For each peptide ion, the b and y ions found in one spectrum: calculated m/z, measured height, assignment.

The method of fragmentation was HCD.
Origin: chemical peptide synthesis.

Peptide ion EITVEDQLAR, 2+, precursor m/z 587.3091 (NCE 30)
(175.119,11) = y(1)
(243.134,20) = b(2)
(246.156,11) = y(2)
(344.182,7) = b(3)
(359.240,6) = y(3)
(415.722,3) = y(7)^2+
(466.246,2) = y(8)^2+
(487.299,18) = y(4)
(602.326,36) = y(5)
(731.368,100) = y(6)
(830.437,33) = y(7)
(931.484,75) = y(8)

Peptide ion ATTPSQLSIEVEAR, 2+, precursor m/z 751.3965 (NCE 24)
(173.092,2) = b(2)
(246.156,4) = y(2)
(375.199,4) = y(3)
(474.267,3) = y(4)
(522.788,2) = y(9)^2+
(586.283,2) = b(6)
(603.310,8) = y(5)
(614.830,100) = y(11)^2+
(665.354,38) = y(12)^2+
(699.367,3) = b(7)
(716.394,6) = y(6)
(803.426,22) = y(7)
(916.510,13) = y(8)
(1044.568,5) = y(9)
(1131.600,5) = y(10)
(1228.653,22) = y(11)
(1329.701,2) = y(12)

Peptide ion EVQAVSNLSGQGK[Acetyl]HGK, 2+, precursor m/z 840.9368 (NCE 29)
(204.134,1) = y(2)
(341.193,5) = y(3)
(357.177,7) = b(3)
(428.214,10) = b(4)
(527.282,3) = b(5)
(568.320,4) = y(5)
(726.881,3) = y(14)^2+
(753.400,6) = y(7)
(840.432,9) = y(8)
(841.441,100) = b(8)
(953.516,3) = y(9)
(1067.559,4) = y(10)
(1154.591,19) = y(11)
(1253.660,6) = y(12)
(1324.697,4) = y(13)

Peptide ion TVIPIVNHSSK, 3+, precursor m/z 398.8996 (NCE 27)
(147.113,5) = y(1)
(201.123,42) = b(2)
(234.145,1) = y(2)
(314.207,3) = b(3)
(321.177,3) = y(3)
(392.719,6) = y(7)^2+
(441.246,100) = y(8)^2+
(458.236,4) = y(4)
(497.788,24) = y(9)^2+
(572.279,10) = y(5)
(671.347,28) = y(6)
(784.431,16) = y(7)
(881.484,14) = y(8)

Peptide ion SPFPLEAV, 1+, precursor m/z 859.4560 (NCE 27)
(118.086,2) = y(1)
(185.092,6) = b(2)
(318.166,6) = y(3)
(332.160,13) = b(3)
(429.213,10) = b(4)
(431.250,2) = y(4)
(528.303,100) = y(5)
(542.297,15) = b(5)
(671.340,28) = b(6)
(675.371,21) = y(6)
(742.377,19) = b(7)
(772.424,4) = y(7)

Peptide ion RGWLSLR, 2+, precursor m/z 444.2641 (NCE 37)
(175.119,100) = y(1)
(214.130,3) = b(2)
(288.203,6) = y(2)
(300.666,4) = b(5)^2+
(375.235,14) = y(3)
(400.209,13) = b(3)
(488.319,19) = y(4)
(513.293,27) = b(4)
(600.325,49) = b(5)
(674.398,21) = y(5)
(713.409,14) = b(6)
(731.420,59) = y(6)

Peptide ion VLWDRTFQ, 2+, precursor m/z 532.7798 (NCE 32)
(147.076,7) = y(1)
(213.160,11) = b(2)
(294.145,2) = y(2)
(426.704,1) = y(6)^2+
(551.294,9) = y(4)
(666.321,23) = y(5)
(771.415,2) = b(6)
(852.400,100) = y(6)
(918.483,3) = b(7)
(965.484,16) = y(7)